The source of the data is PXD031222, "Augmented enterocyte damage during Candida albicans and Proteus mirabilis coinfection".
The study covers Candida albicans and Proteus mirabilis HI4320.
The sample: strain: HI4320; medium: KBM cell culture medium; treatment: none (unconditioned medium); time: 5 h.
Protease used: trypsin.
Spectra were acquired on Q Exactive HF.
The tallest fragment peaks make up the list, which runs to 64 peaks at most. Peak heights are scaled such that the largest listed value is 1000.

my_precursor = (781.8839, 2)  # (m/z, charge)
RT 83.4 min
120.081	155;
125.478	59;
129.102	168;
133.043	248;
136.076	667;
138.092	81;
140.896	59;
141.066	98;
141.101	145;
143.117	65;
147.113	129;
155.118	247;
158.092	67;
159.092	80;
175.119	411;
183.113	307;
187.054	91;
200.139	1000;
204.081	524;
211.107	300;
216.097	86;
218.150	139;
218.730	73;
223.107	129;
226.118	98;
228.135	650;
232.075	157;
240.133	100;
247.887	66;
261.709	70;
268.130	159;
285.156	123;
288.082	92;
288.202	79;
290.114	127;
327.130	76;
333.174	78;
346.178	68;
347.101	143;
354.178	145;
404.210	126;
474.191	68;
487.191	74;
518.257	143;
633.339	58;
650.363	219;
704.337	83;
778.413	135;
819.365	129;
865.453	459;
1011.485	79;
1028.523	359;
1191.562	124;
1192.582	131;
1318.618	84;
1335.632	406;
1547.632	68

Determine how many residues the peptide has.
Peptide length = 13 residues.

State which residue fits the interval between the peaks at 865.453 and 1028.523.
Peak-to-peak difference 163.070; matches tyrosine (Y), residue mass 163.063.

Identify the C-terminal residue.
Arginine [R].

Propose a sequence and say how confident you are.
NLGSYYSQSQFLR
Match probability: 99%

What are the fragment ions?
200.139 (a_2), 136.076 (Imm-Y), 228.135 (b_2), 865.453 (y_7), 175.119 (y_1), 1335.632 (y_11), 1028.523 (y_8), 211.107 (b_2-NH3), 650.363 (y_5), 268.130 (b_3-NH3), 120.081 (Imm-F), 354.178 (b_4-H2O), 285.156 (b_3), 216.097 (internal SQ), 1318.618 (y_11-NH3), 288.202 (y_2), 1011.485 (y_8-NH3), 158.092 (y_1-NH3), 633.339 (y_5-NH3)

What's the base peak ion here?
The peak at m/z 200.139 is a_2: the first 2 residues (NL), charge 1+, minus CO.

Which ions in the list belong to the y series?
y1, y2, y5, y7, y8 and y11.